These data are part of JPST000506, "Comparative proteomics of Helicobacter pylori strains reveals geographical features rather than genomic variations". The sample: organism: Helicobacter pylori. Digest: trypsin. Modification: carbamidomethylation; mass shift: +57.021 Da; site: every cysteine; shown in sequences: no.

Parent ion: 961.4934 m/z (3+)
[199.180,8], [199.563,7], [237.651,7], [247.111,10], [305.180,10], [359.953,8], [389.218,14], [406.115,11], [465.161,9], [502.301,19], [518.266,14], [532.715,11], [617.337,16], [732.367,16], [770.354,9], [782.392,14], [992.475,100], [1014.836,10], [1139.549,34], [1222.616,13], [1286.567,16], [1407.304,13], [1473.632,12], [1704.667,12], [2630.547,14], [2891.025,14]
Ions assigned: 518.266 is y(4), 617.337 is y(5), 732.367 is y(6), 992.475 is y(8), 1139.549 is y(9), 389.218 is b(4), 502.301 is b(5), 770.354 is y(12)-H2O²⁺
Sequence: FALGLIGGIQLAGNTWMFPYDVNQTR (high, 90%)
PTMs: none
Chemical formula: C133H200N34O36S
Calculated mass: 2881.4585 Da
Explained intensity: 53%
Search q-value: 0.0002
Taxon: Helicobacter pylori
Order not shown by the fragments: F1-G4, I6-M17, P19-Y20, N23-R26